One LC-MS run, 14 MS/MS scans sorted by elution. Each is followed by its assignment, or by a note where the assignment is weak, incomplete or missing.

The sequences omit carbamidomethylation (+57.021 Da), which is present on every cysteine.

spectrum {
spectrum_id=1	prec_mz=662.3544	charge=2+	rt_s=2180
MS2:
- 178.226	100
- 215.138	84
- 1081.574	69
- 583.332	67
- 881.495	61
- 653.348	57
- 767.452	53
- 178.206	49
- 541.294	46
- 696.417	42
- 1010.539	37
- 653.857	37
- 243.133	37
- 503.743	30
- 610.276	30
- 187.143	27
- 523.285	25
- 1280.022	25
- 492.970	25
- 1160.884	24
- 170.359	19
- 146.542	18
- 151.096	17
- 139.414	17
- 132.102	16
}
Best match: EIAENALGK(gg)HK
Chance of being right: 85%
Runners-up: EIAENALGKHK(gg), 15%
Protein's organism: Homo sapiens; Measured neutral mass: 1322.694 Da
Ions assigned (first sequence): 583.332 -> y4; 696.417 -> y5; 767.452 -> y6; 881.495 -> y7; 1010.539 -> y8; 1081.574 -> y9; 541.294 -> y9(2+); 243.133 -> b2; 215.138 -> a2; 653.348 -> p-H2O(2+)

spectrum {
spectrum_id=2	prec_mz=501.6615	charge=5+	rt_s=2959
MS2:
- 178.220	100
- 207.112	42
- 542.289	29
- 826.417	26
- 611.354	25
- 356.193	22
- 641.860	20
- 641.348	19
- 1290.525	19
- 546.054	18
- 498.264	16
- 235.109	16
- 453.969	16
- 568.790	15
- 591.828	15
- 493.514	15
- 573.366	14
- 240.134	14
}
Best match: SFLQPHSSNPQVVSAVSHQGK(gg)R
Chance of being right: 60%
Measured neutral mass: 2503.271 Da
Ions assigned: 826.417 -> y6; 542.289 -> y9(2+); 591.828 -> y10(2+); 641.348 -> y11(2+); 235.109 -> b2; 207.112 -> a2; 498.264 -> p-NH3(5+)

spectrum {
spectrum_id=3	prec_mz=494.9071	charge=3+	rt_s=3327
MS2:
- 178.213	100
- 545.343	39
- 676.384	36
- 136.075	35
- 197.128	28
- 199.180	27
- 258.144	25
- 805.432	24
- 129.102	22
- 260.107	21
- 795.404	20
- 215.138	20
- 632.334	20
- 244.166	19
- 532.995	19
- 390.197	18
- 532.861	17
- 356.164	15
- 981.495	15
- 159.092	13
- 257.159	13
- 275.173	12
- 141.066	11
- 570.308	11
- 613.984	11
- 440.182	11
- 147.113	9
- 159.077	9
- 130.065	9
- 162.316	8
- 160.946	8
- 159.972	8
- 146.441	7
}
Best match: ELMQWYK(gg)DQK
Chance of being right: 99%
Protein's organism: Homo sapiens; Measured neutral mass: 1481.699 Da
Ions assigned: 147.113 -> y1; 275.173 -> y2; 390.197 -> y3; 632.334 -> y4; 795.404 -> y5; 981.495 -> y6; 129.102 -> y1-H2O; 258.144 -> y2-NH3; 356.164 -> b3-H2O; 215.138 -> a2; 136.075 -> Y immonium; 159.092 -> W immonium

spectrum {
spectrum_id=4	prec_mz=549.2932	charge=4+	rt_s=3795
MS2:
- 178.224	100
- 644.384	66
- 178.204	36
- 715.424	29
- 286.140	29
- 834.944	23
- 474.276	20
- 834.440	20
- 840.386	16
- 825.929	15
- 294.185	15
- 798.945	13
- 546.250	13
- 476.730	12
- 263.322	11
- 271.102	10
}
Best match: IGDLQAFQGHGAGNLAGLK(gg)GR
Chance of being right: 90%
Protein's organism: Homo sapiens; Measured neutral mass: 2193.144 Da
Ions assigned: 474.276 -> y3; 294.185 -> y4(2+); 644.384 -> y5; 715.424 -> y6; 834.440 -> y16(2+); 286.140 -> b3; 825.929 -> y16-NH3(2+); 834.944 -> y16(2+) isotope

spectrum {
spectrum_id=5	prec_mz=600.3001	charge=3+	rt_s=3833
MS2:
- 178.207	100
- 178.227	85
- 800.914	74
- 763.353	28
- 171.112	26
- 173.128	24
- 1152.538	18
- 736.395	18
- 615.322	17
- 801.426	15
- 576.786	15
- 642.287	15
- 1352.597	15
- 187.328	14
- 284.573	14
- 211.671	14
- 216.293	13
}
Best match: GIAYIEFK(gg)TEADAEK
Chance of being right: 55%
Measured neutral mass: 1797.878 Da
Ions assigned: 763.353 -> y7; 1152.538 -> y9; 576.786 -> y9(2+); 171.112 -> b2

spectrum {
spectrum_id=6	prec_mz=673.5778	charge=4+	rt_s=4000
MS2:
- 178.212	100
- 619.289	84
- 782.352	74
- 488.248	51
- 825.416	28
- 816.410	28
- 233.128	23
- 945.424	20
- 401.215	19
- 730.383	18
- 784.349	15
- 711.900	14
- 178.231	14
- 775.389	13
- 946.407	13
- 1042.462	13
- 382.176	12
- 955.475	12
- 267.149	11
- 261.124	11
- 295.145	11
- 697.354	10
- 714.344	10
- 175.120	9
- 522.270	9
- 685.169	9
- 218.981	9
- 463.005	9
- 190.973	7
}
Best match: FFSSK(gg)TTAAHSLVGTPYYMSPER
Chance of being right: 90%
Protein's organism: Homo sapiens; Measured neutral mass: 2690.282 Da
Ions assigned: 175.120 -> y1; 401.215 -> y3; 488.248 -> y4; 619.289 -> y5; 782.352 -> y6; 945.424 -> y7; 1042.462 -> y8; 295.145 -> b2; 382.176 -> b3; 825.416 -> b15(2+); 955.475 -> b17(2+); 816.410 -> b15-H2O(2+); 267.149 -> a2; 233.128 -> internal PY-CO; 261.124 -> internal PY

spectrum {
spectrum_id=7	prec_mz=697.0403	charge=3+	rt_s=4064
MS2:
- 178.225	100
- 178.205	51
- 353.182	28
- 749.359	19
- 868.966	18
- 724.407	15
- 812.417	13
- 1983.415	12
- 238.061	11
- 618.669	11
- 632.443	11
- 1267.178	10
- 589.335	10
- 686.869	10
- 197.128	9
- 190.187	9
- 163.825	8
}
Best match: (pyro)-QLQLGK(gg)TLEEQGVAHNVK
Chance of being right: 60%
Measured neutral mass: 2088.099 Da
Ions assigned: 724.407 -> y7; 812.417 -> y14(2+); 868.966 -> y15(2+); 353.182 -> b3; 197.128 -> a2

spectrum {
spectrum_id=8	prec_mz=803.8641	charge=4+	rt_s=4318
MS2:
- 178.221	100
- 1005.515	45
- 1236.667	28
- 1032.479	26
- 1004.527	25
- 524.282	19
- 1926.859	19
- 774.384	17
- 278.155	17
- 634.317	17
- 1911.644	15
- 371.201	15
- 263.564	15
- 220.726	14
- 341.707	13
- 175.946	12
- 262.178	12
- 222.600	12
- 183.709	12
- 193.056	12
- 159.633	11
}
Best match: K(gg)EDALLYQSKGYNDDYYEESYFTTR
Chance of being right: 30%
Runners-up: KEDALLYQSK(gg)GYNDDYYEESYFTTR, 25%
Measured neutral mass: 3211.427 Da
Ions assigned (first sequence): 524.282 -> y4; 774.384 -> y6; 1032.479 -> y8

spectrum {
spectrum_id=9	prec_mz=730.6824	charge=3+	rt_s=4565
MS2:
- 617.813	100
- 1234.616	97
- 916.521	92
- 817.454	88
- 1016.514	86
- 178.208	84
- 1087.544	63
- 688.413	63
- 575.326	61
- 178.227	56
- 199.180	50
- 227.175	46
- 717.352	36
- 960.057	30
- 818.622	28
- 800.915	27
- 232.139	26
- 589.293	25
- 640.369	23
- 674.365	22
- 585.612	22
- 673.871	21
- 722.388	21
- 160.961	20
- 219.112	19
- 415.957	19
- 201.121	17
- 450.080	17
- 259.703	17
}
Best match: ISFGTDYGCCIVELGK(gg)TR
Chance of being right: 90%
Protein's organism: Homo sapiens; Measured neutral mass: 2189.025 Da
Ions assigned: 575.326 -> y4; 688.413 -> y5; 817.454 -> y6; 916.521 -> y7; 201.121 -> b2

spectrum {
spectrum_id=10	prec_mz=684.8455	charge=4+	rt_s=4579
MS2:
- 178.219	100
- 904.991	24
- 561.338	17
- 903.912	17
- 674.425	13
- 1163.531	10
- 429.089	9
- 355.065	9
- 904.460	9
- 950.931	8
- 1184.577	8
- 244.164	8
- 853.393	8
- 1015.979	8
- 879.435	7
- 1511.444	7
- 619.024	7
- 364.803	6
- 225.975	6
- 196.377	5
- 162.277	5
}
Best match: KGLVYIQQTDDSLIHFCWK(gg)DR
Chance of being right: 60%
Measured neutral mass: 2735.353 Da
Ions assigned: 853.393 -> y12(2+); 903.912 -> y13(2+); 561.338 -> b5; 674.425 -> b6

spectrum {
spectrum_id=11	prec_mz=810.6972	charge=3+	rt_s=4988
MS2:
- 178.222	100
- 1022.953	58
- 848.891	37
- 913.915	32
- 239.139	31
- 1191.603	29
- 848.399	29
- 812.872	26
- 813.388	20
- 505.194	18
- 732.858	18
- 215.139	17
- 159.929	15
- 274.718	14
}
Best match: (ac)-TLESMMACCLSDEVKESK(gg)R
Chance of being right: 50%
Runners-up: (ac)-TLESMMACCLSDEVK(gg)ESKR, 40%
Protein's organism: Homo sapiens; Measured neutral mass: 2429.070 Da
Ions assigned (first sequence): 1191.603 -> y9; 732.858 -> y11(2+); 812.872 -> y12(2+); 848.399 -> y13(2+); 913.915 -> y14(2+); 1022.953 -> y16(2+); 239.139 -> b2-H2O; 505.194 -> internal ACCL

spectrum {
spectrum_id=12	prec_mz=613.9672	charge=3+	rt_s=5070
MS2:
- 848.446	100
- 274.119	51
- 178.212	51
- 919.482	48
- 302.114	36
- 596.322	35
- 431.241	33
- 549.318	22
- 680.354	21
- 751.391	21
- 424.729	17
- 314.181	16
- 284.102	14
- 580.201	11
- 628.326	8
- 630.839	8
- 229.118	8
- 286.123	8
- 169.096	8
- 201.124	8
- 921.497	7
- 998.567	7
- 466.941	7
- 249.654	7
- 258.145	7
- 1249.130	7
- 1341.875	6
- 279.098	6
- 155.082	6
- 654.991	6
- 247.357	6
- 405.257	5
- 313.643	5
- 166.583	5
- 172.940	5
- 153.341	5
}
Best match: DWYDVK(gg)APAMFNIR
Chance of being right: 99%
Protein's organism: Homo sapiens; Measured neutral mass: 1838.880 Da
Ions assigned: 549.318 -> y4; 680.354 -> y5; 751.391 -> y6; 848.446 -> y7; 424.729 -> y7(2+); 919.482 -> y8; 302.114 -> b2; 580.201 -> b4; 284.102 -> b2-H2O; 274.119 -> a2; 169.096 -> internal AP; 279.098 -> internal YD; 314.181 -> internal K(gg)A

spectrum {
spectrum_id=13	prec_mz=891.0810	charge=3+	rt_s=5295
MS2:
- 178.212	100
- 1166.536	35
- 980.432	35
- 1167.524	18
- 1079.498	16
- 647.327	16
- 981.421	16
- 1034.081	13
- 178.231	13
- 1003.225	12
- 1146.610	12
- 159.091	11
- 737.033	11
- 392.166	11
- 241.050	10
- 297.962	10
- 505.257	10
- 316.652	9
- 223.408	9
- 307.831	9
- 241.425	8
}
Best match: MESK(gg)SSNQLSWLSVSMDAALGCR
Chance of being right: 90%
Protein's organism: Homo sapiens; Measured neutral mass: 2670.221 Da
Ions assigned: 392.166 -> y3; 505.257 -> y4; 647.327 -> y6; 980.432 -> y9; 1079.498 -> y10; 1166.536 -> y11; 159.091 -> W immonium

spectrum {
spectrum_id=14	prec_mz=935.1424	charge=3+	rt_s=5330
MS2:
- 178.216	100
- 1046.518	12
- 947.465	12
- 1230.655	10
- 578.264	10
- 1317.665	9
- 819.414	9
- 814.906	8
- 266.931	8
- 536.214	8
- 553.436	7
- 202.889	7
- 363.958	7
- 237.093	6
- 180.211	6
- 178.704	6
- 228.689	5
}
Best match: (pyro)-QVYVDKVEK(gg)MQQALVQLQAACEK
Chance of being right: 45%
Runners-up: (pyro)-QVYVDK(gg)VEKMQQALVQLQAACEK, 40%
Protein's organism: Homo sapiens; Measured neutral mass: 2802.405 Da
Ions assigned (first sequence): 578.264 -> y5; 819.414 -> y7; 947.465 -> y8; 1046.518 -> y9; 1230.655 -> y11; 1317.665 -> b10

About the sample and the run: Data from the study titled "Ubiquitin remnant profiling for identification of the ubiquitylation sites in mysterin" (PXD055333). The material is from Homo sapiens. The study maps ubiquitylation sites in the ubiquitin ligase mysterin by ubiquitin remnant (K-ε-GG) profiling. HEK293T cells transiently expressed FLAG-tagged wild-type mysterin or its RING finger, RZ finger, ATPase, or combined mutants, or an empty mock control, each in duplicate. Recorded for this sample: strain: HEK293T; material: cells; genotype: mysterin ATPase mutant (K2426A/K2775A) overexpression; extract: K-ε-GG ubiquitin remnant peptide enrichment. Proteins were proteolysed with trypsin. Setup: Orbitrap Fusion Lumos, HCD.